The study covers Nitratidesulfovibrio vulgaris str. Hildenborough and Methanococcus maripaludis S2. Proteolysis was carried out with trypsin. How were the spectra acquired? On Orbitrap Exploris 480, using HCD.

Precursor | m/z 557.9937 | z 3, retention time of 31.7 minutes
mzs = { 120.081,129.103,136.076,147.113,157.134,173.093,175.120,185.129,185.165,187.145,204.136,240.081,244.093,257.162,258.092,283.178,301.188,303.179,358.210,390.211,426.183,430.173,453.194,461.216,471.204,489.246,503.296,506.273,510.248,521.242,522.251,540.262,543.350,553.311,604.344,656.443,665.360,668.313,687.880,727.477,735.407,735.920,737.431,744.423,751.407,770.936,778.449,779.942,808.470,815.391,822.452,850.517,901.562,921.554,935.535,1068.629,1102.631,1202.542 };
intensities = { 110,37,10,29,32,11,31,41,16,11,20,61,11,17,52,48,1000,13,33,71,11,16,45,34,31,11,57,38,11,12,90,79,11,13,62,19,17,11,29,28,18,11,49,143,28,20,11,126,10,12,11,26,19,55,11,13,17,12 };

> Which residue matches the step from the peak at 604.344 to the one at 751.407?
Subtraction gives 147.063, which matches the residue mass of phenylalanine (F) (147.068).

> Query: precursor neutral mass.
1670.959 Da, the result of (m/z minus 1.00728) times 3.

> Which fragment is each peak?
744.423	y14++
779.942	y15++
120.081	Imm-F
390.211	y4
604.344	y6
503.296	y5
921.554	b9
737.431	b7
185.129	b2
157.134	a2
175.120	y1
687.880	y13++
751.407	y7
850.517	b8
770.936	y15-H2O++
303.179	y3
1068.629	b10
822.452	y8
935.535	y9

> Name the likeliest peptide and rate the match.
- IALARPDIAFTLSAGR (0.99)

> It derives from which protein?
DNA mismatch repair protein MutL (mutL, Q72ET5, Nitratidesulfovibrio vulgaris), residues 190 to 205.

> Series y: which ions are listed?
y1, y3, y4, y5, y6, y7, y8, y9, y13, y14 and y15.